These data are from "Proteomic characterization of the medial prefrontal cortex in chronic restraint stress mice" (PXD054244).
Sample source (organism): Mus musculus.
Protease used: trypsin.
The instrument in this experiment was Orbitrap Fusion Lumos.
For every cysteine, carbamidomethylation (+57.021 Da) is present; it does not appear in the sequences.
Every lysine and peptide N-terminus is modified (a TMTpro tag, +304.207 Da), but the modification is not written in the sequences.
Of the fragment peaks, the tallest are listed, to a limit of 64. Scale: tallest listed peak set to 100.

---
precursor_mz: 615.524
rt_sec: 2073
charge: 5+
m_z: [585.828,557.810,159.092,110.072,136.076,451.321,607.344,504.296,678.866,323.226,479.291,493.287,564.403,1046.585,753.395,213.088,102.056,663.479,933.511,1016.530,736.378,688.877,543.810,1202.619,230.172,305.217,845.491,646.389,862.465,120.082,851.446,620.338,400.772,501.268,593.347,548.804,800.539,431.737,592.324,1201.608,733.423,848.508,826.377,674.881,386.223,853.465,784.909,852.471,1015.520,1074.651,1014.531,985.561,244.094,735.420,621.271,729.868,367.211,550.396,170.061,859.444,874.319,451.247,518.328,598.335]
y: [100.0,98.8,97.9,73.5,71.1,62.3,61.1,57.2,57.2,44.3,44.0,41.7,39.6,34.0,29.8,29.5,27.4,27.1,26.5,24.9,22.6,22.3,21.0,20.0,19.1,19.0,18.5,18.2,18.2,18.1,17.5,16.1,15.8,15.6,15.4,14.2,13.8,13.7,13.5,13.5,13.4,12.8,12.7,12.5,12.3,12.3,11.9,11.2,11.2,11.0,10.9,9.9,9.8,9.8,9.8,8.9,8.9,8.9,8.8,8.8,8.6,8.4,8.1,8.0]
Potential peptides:
1) LTESLHEVYEPDWYGREDVK (prob. 99%)
Mods: only the fixed ones
Calculated monoisotopic mass: 3072.5690 Da
Intensity explained: 58%
Order not fixed by the main ion series: L1-S4, G15-D18
Peak labels: y7++ = 585.828, b7++ = 557.810, Imm-W = 159.092, Imm-H = 110.072, Imm-Y = 136.076, y1 = 451.321, b8++ = 607.344, y6++ = 504.296, y8++ = 678.866, b6++ = 493.287, b10++ = 753.395, internal-PD = 213.088, Imm-E = 102.056, y9++ = 736.378, b9++ = 688.877, cleaved tag = 305.217, b7-H2O++ = 548.804, b5 = 848.508, y10++ = 784.909, b6 = 985.561, b4 = 735.420, y2 = 550.396, b12++ = 859.444, b8-H2O++ = 598.335
Likely co-fragmented peptide: GSGNLEAIHVIK [z=3] - y2 = 564.403, b4 = 620.338, y3 = 663.479, b5 = 733.423, y4 = 800.539, b6 = 862.465, b8 = 1046.585